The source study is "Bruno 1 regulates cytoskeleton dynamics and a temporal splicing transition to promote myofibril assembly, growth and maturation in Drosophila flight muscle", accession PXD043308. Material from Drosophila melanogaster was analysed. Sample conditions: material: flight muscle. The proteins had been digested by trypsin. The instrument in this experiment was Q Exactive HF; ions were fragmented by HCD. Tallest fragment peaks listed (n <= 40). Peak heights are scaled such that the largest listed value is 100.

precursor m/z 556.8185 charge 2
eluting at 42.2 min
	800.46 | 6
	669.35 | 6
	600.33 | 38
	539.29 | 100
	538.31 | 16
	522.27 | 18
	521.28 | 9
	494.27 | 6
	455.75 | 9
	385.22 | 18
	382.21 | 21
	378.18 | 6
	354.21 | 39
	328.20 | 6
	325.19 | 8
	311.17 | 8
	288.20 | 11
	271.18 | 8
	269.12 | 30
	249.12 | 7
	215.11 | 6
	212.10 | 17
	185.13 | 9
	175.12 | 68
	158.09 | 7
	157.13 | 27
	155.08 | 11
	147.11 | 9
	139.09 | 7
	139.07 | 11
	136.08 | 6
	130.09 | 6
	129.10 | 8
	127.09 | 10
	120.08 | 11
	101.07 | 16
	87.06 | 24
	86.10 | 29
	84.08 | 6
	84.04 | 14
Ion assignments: [(147.11, "y1 +K"), (600.33, "y5"), (800.46, "y7 +TV"), (185.13, "b2 +AL"), (129.10, "y1-H2O"), (130.09, "y1-NH3"), (455.75, "y8-H2O²⁺"), (157.13, "a2"), (84.04, "imm. E-H2O"), (84.08, "imm. K-NH3"), (86.10, "imm. L/I"), (87.06, "imm. N"), (101.07, "imm. Q")]
Likeliest peptide: ALQTVPNIEK
ID confidence: 80%
Other candidates: anything else, 20%
Precursor neutral mass: 1111.622 Da